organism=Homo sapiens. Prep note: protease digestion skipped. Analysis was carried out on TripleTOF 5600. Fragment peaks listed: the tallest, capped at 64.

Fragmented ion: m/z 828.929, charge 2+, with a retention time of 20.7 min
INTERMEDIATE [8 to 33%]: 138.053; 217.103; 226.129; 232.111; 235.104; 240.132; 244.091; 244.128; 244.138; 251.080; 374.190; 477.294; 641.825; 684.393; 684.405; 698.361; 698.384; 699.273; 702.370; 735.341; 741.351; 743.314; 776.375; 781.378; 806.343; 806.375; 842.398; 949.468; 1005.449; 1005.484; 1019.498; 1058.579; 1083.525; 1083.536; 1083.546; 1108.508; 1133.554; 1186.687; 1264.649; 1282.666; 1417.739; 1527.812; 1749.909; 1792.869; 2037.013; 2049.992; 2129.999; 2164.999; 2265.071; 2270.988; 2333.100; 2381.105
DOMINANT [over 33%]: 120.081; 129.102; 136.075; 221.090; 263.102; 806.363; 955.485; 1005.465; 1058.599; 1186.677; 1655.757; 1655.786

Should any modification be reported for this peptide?
No reportable modification.

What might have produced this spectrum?
1. YGFCKGSVIQKALGGE: 99%

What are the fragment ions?
- F immonium, 120.081
- b9, 955.485
- Y immonium, 136.075
- b2, 221.090
- y12, 1186.677
- b8, 842.398
- b10, 1083.525
- y7-H2O, 684.393
- y7, 702.370
- b7, 743.314
- b13^2, 698.384
- b12, 1282.666
- y11, 1058.579
- y3-H2O, 244.091
- b12^2, 641.825
- b12-H2O, 1264.649
- int GSV, 244.128

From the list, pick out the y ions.
y7, y11 and y12.